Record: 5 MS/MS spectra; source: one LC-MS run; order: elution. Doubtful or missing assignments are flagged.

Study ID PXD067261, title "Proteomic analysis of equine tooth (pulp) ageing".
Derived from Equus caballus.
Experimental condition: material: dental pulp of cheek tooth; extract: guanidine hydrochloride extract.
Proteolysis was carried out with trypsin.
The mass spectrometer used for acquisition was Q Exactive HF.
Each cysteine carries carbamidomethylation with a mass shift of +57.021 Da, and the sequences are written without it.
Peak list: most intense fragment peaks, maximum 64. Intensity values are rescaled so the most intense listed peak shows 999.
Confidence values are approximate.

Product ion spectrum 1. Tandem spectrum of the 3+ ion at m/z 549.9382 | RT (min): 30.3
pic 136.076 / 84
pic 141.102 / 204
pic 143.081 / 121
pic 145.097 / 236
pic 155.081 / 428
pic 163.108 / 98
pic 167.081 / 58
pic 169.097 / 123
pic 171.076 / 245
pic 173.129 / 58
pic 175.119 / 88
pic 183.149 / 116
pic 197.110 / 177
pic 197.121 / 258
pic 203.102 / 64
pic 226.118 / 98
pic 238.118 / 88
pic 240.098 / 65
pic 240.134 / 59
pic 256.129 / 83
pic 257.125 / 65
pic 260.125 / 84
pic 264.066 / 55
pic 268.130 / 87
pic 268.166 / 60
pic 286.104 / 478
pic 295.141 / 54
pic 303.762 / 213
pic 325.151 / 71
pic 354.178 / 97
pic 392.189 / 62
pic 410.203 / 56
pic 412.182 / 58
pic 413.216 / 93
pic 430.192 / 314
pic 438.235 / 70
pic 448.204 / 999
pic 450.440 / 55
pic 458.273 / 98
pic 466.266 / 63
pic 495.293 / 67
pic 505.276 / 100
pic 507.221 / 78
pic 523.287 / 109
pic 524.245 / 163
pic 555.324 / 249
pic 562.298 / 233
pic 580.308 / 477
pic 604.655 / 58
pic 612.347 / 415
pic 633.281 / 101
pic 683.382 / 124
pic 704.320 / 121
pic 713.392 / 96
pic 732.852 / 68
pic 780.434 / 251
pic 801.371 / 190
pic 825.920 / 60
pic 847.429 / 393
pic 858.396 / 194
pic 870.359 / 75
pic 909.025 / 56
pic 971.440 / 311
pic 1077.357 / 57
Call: no reliable match
Measured neutral mass: 1646.793 Da

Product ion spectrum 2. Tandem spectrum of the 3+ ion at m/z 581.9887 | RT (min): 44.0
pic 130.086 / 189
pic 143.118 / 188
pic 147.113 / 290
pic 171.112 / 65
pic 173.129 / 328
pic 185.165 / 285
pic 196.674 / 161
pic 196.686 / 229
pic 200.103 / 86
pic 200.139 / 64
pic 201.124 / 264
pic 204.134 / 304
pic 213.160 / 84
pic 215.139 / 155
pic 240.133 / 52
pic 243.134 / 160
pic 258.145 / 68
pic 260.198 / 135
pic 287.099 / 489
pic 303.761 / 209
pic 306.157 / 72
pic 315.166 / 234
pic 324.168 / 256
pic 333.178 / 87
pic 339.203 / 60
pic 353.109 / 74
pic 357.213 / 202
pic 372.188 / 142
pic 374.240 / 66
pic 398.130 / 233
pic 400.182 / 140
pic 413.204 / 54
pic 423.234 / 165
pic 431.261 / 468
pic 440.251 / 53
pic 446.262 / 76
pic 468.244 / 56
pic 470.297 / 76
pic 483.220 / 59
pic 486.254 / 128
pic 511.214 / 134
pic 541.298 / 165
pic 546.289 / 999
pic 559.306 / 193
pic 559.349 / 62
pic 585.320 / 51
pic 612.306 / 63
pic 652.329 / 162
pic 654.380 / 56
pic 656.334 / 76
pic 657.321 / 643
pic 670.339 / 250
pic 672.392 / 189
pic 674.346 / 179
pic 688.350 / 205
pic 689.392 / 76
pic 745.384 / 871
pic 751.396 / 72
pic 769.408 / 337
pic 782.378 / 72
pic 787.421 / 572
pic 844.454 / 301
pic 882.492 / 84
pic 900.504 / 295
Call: DLKETTVLVAQN[Deamidated]GNIK (prob. 99%)
Molecular formula: C75H130N20O27
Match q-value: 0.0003
Protein match: Versican core protein (VCAN, A0A5F5PVK6)
Residues: 78-93
Protein's organism: Equus caballus
Measured neutral mass: 1742.944 Da
Peak identities: [(546.289, "y5"), (745.384, "y7"), (657.321, "y6-NH3"), (787.421, "b7"), (287.099, "int. N[Deamidated]GN"), (431.261, "y4"), (769.408, "b7-H2O"), (844.454, "y8"), (900.504, "b8"), (147.113, "y1"), (185.165, "int. VL-CO"), (201.124, "a2"), (670.339, "b6-H2O"), (688.350, "b6"), (357.213, "b3"), (130.086, "y1-NH3"), (143.118, "int. VA-CO"), (674.346, "y6"), (400.182, "int. N[Deamidated]GNI"), (260.198, "y2"), (486.254, "b4"), (200.103, "int. AQ"), (882.492, "b8-H2O"), (213.160, "int. VL"), (258.145, "int. KE"), (374.240, "y3"), (171.112, "int. VA"), (339.203, "b3-H2O"), (468.244, "b4-H2O"), (240.133, "int. KE-H2O")]

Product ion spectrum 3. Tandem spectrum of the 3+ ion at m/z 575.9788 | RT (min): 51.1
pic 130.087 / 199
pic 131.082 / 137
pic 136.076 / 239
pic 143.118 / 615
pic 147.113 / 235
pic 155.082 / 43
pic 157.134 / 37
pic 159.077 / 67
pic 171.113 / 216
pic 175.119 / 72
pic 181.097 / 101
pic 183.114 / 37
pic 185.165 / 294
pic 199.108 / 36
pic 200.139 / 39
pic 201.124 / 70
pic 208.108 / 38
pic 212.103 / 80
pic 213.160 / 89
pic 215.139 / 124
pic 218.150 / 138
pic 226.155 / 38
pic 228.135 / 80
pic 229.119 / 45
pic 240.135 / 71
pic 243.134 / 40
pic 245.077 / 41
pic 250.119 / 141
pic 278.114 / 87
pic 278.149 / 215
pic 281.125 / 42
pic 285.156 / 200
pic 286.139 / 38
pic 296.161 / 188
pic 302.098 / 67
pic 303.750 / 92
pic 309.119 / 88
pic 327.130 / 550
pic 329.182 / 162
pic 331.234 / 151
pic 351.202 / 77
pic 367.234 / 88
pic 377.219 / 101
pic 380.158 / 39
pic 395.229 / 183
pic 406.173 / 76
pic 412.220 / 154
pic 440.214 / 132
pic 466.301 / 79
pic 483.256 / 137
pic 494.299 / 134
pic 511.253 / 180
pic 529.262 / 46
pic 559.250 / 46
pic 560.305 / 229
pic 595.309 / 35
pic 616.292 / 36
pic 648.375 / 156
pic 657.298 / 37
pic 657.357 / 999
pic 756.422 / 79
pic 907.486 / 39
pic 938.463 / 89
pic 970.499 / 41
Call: GINYQPPTVVPGGDLAK (prob. 99%)
Molecular formula: C78H124N20O24
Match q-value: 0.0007
Measured neutral mass: 1724.915 Da
Peak identities: [(657.357, "y7"), (143.118, "a2"), (327.130, "int. PGGD"), (136.076, "immonium Y"), (147.113, "y1"), (560.305, "y6"), (171.113, "b2"), (278.149, "int. PPT-H2O"), (285.156, "b3"), (130.087, "y1-NH3"), (296.161, "int. PPT"), (395.229, "int. PPTV"), (511.253, "int. PGGDLA"), (329.182, "y7++"), (331.234, "y3"), (250.119, "int. NY-CO"), (218.150, "y2"), (494.299, "int. PPTVV"), (440.214, "int. PGGDL"), (181.097, "int. PT-H2O"), (278.114, "int. NY"), (212.103, "int. PGG"), (228.135, "int. IN"), (756.422, "y8"), (406.173, "int. NYQ"), (201.124, "y2-NH3"), (559.250, "b5-NH3"), (229.119, "int. DL"), (155.082, "int. PG"), (970.499, "b9"), (200.139, "y2-H2O"), (286.139, "int. GDL"), (199.108, "int. PT")]

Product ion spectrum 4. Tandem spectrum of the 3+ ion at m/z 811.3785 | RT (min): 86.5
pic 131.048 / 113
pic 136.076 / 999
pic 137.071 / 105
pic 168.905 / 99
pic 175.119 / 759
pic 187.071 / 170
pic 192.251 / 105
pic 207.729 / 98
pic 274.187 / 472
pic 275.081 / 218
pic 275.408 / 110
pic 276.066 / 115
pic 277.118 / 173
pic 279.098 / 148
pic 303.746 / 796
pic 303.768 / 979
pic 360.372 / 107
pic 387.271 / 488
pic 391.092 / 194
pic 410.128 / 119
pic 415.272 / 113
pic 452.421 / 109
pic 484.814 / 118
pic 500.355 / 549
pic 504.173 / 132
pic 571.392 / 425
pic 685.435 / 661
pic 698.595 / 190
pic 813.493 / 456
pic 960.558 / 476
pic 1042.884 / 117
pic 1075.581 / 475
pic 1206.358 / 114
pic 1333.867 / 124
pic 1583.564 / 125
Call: N[Deamidated]CDLFEEVGEYDFQNALIVR (prob. 90%)
Molecular formula: C107H158N26O37S
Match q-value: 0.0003
Protein match: Albumin (ALB, P35747)
Residues: 414-433
Protein's organism: Equus caballus
Measured neutral mass: 2431.114 Da
Peak identities: [(136.076, "immonium Y"), (175.119, "y1"), (685.435, "y6"), (500.355, "y4"), (387.271, "y3"), (960.558, "y8"), (1075.581, "y9"), (274.187, "y2"), (813.493, "y7"), (571.392, "y5"), (391.092, "b3"), (277.118, "int. FE"), (187.071, "int. GE"), (279.098, "int. YD"), (504.173, "b4"), (276.066, "b2")]

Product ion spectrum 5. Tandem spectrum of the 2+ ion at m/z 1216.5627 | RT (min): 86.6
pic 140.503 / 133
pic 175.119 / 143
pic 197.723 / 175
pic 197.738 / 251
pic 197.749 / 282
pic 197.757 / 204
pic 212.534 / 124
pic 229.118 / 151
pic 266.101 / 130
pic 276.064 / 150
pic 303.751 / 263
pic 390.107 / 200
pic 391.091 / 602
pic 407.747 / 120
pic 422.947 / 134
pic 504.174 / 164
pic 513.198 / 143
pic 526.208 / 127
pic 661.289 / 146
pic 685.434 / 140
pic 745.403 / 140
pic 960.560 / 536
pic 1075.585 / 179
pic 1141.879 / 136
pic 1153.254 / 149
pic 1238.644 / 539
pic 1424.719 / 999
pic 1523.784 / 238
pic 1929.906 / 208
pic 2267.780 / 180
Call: N[Deamidated]CDLFEEVGEYDFQNALIVR (prob. 99%)
Molecular formula: C107H158N26O37S
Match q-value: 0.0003
Protein match: Albumin (ALB, P35747)
Residues: 414-433
Protein's organism: Equus caballus
Measured neutral mass: 2431.111 Da
Peak identities: [(1424.719, "y12"), (391.091, "b3"), (1238.644, "y10"), (960.560, "y8"), (1523.784, "y13"), (1075.585, "y9"), (504.174, "b4"), (229.118, "int. DL"), (276.064, "b2"), (175.119, "y1"), (685.434, "y6")]